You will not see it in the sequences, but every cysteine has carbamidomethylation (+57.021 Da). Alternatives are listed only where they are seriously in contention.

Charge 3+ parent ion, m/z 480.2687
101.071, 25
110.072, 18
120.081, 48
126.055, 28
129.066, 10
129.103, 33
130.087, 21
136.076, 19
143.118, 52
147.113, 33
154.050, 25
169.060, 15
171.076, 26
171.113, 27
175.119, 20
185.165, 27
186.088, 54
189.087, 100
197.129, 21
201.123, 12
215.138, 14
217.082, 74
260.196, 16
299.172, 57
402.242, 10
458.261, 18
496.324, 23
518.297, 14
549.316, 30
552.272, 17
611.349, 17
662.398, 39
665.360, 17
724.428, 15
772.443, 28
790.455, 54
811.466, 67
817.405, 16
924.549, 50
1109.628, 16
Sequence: SEIGQLSLDHVLK [confident, 99%]
Mods: none
Formula: C63H107N17O21
Monoisotopic mass: 1437.7827 Da
Intensity explained: 48%
Observed mass: 1437.784 Da
Assigned peaks: 101.071 immonium Q; 110.072 immonium H; 129.103 y(1)-H2O; 130.087 y(1)-NH3; 147.113 y(1); 189.087 a(2); 217.082 b(2); 260.196 y(2); 299.172 internal IGQ; 496.324 y(4); 518.297 y(9)-NH3 2+; 611.349 y(5); 724.428 y(6); 811.466 y(7); 924.549 y(8); 1109.628 y(10)

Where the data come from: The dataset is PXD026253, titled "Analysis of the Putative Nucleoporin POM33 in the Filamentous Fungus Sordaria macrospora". Derived from Sordaria macrospora. Recorded for this sample: material: mycelium; medium: biomalt maize medium (BMM), liquid; time: 3 days growth; extract: anti-TagRFP-T pulldown, in-gel tryptic digest. Proteolysis was carried out with trypsin. The measurements were made on Q Exactive HF. The software merged each recognised isotope cluster into one peak at charge 1.